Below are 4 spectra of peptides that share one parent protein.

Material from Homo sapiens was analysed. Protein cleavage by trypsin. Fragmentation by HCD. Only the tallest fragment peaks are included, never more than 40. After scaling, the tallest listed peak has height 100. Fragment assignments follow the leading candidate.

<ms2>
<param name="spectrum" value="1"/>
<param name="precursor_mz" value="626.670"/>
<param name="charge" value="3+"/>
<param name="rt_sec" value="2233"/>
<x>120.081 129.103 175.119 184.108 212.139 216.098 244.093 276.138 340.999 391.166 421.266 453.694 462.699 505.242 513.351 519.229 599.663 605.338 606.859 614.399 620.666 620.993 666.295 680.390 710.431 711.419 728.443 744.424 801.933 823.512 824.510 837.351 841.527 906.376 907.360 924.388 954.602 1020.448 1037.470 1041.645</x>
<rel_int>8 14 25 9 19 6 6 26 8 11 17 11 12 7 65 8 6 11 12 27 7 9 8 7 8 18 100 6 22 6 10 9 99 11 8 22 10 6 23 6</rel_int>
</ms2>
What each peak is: F immonium (120.081) | y1 (175.119) | b2-CH4SO (212.139) | int(NT) (216.098) | int(DQ) (244.093) | b2 (276.138) | b3 (391.166) | y7++ (421.266) | b8-H2O++ (453.694) | b8++ (462.699) | y4 (513.351) | b4 (519.229) | prec-CH4SO+++ (605.338) | y11++ (606.859) | y5 (614.399) | prec-H2O+++ (620.666) | prec-NH3+++ (620.993) | b5 (666.295) | y12++ (680.390) | y6-H2O (710.431) | y6-NH3 (711.419) | y6 (728.443) | y13++ (744.424) | y14++ (801.933) | y7-H2O (823.512) | y7-NH3 (824.510) | b7 (837.351) | y7 (841.527) | b8-H2O (906.376) | b8-NH3 (907.360) | b8 (924.388) | y8 (954.602) | b9-NH3 (1020.448) | b9 (1037.470) | y9 (1041.645)
ID: M[Oxidation]KDQFGNSIINTPLKR
P(correct): 0.98
Not ruled out: n/a

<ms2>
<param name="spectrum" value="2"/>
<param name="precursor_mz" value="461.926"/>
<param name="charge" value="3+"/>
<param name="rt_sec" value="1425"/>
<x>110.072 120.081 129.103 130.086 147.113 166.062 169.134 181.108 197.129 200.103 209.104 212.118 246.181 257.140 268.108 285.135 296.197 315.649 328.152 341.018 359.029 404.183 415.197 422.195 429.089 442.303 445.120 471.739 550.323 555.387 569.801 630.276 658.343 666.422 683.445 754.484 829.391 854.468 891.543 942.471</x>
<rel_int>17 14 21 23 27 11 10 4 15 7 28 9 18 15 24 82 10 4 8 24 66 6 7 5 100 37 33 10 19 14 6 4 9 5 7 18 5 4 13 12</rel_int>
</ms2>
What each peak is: H immonium (110.072) | F immonium (120.081) | y1-H2O (129.103) | y1-NH3 (130.086) | y1 (147.113) | int(PV-CO) (169.134) | int(HA-CO) (181.108) | int(PV) (197.129) | int(AQ) (200.103) | int(HA) (209.104) | y2 (246.181) | a2 (257.140) | b2 (285.135) | int(PVV) (296.197) | b5++ (315.649) | b3-H2O (404.183) | b7++ (415.197) | b3 (422.195) | y4 (442.303) | b8++ (471.739) | y10++ (550.323) | y5 (555.387) | b10++ (569.801) | y6-NH3 (666.422) | y6 (683.445) | y7 (754.484) | b7 (829.391) | y8 (891.543) | b8 (942.471)
ID: FHHAHAQIPVVK
P(correct): 0.99
Not ruled out: n/a

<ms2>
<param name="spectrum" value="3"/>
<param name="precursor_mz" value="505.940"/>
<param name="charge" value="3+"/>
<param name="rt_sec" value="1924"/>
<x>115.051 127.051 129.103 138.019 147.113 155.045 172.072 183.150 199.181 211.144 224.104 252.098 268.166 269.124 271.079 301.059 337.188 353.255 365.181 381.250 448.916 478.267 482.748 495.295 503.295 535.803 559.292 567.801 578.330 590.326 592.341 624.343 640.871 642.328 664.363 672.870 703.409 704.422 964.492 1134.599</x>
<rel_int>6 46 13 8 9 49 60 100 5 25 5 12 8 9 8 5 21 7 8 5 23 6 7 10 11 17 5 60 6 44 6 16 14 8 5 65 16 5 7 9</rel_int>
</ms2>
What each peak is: y1-H2O (129.103) | y1 (147.113) | b2-NH3 (155.045) | b2 (172.072) | int(PI-CO) (183.150) | int(PI) (211.144) | b3-NH3 (252.098) | int(PIG) (268.166) | b3 (269.124) | b4-NH3 (365.181) | int(PIGL) (381.250) | y12+++ (448.916) | y8++ (482.748) | int(PIGLN) (495.295) | y4 (503.295) | y10-CH4SO++ (535.803) | y10-NH3++ (559.292) | y10++ (567.801) | y5 (590.326) | y11-CH4SO++ (592.341) | y11++ (624.343) | y12-CH4SO++ (640.871) | int(PIGLNM[Oxidation]) (642.328) | y12-NH3++ (664.363) | y12++ (672.870) | y6 (703.409) | y8 (964.492) | y10 (1134.599)
ID: GNPIGLNM[Oxidation]LSNNKK
P(correct): 0.90
Not ruled out: n/a

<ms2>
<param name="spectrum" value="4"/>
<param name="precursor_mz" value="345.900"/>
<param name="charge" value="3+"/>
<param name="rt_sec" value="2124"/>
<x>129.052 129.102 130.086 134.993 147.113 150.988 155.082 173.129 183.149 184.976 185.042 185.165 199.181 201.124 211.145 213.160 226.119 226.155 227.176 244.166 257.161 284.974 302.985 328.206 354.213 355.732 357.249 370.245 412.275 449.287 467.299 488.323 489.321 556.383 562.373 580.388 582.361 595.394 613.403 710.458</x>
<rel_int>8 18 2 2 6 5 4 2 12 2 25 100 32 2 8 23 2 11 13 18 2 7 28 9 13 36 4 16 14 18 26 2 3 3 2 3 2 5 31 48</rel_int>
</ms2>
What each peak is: y1-H2O (129.102) | y1-NH3 (130.086) | y1 (147.113) | int(PG) (155.082) | int(LP-CO) (183.149) | a2 (185.165) | int(IL-CO) (199.181) | int(LP) (211.145) | b2 (213.160) | int(PGA) (226.119) | y2-H2O (226.155) | int(IL) (227.176) | y2 (244.166) | int(GAK) (257.161) | int(PGAK) (354.213) | y7++ (355.732) | y3 (357.249) | int(GAKI) (370.245) | y8++ (412.275) | int(PGAKI) (467.299) | y5 (556.383) | y6 (613.403) | y7 (710.458)
ID: VILPGAKIPK
P(correct): 0.90
Not ruled out: n/a

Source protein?
Sentrin-specific protease 6 (SENP6, Q9GZR1).

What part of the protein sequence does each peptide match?
GNPIGLNMLSNNKK (103-116), FHHAHAQIPVVK (137-148), VILPGAKIPK (305-314), MKDQFGNSIINTPLKR (405-420).

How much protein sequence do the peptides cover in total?
The protein has 1112 residues and they cover 52 of them (5%).